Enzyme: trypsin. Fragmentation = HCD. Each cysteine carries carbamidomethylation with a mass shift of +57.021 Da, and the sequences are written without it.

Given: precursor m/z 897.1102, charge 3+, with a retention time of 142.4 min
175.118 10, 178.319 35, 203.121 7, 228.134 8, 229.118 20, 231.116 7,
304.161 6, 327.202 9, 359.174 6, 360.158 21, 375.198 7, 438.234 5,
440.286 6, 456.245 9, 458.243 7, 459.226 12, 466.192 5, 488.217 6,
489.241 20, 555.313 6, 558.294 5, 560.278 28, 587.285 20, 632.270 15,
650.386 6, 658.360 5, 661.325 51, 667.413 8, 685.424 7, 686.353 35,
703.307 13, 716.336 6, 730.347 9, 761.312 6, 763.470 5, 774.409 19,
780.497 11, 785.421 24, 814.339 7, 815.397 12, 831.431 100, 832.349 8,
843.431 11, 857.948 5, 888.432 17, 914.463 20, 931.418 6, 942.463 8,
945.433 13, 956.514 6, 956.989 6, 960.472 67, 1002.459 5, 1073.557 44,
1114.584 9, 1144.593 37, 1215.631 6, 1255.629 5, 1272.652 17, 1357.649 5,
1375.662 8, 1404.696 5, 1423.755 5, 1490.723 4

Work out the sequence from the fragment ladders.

The precursor m/z of 897.1102 at charge 3+ translates to a neutral mass of 2688.309 Da.

With water plus a proton (19.018) as the starting point, the y ladder from the C-terminus reads:
y1 175.118: +156.100 = R
y2 304.161: +129.043 = E
y3 375.198: +71.037 = A
y4 489.241: +114.043 = N
y5 560.278: +71.037 = A
y6 661.325: +101.047 = T
y7 774.409: +113.084 = L/I
y8 831.431: +57.022 = G
y9 960.472: +129.041 = E
y10 1073.557: +113.085 = L/I
y11 1144.593: +71.036 = A
y12 1272.652: +128.059 = Q
y14 1490.723: +218.071 = a mass that would fit A + M(+15.99), or M + S
Delta (MH+ - last y): 1198.59 = residues not identified by this step

The b ladder begins at 1.007 (a proton) and is read from the N-terminus:
b2 229.118: +228.111 = a mass that would fit D + L/I, or E + V, or M + P
b3 360.158: +131.040 = M
b4 459.226: +99.068 = V
b5 587.285: +128.059 = Q
b6 686.353: +99.068 = V
b7 785.421: +99.068 = V
b8 914.463: +129.042 = E

From b 914.463, y 1490.723 and the neutral mass: 285.14 = a mass that would fit E + R, or V + W

Combined: [228.111]MVQVVE[285.14][218.071]QALEGLTANAER. These steps give only the mass of each gap. L stands for leucine or isoleucine, which have the same mass.

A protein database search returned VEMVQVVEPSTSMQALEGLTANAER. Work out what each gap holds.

Gap 228.111 -> VE (228.111)
Gap 285.14 -> PST (285.132)
Gap 218.071 -> SM (218.073)
Peptide mass: 2688.310 Da (calculated).

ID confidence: secure, 99%
Ion assignments: y(1) at 175.12, MV-CO internal at 203.12, VQ internal at 228.13, b(2) at 229.12, MV internal at 231.12, y(2) at 304.16, VQV internal at 327.20, MVQ internal at 359.17, b(3) at 360.16, y(3) at 375.20, QVVE internal at 456.25, MVQV internal at 458.24, b(4) at 459.23, EMVQ internal at 488.22, y(4) at 489.24, y(5) at 560.28, b(5) at 587.29, PSTSMQ internal at 632.27, a(6) at 658.36, y(6) at 661.33, b(6) at 686.35, y(7) at 774.41, b(7) at 785.42, y(8) at 831.43, y(17)++ at 888.43, b(8) at 914.46, y(9)-H2O at 942.46, y(9) at 960.47, y(10) at 1073.56, y(11) at 1144.59, y(12)-NH3 at 1255.63, y(12) at 1272.65, y(14) at 1490.72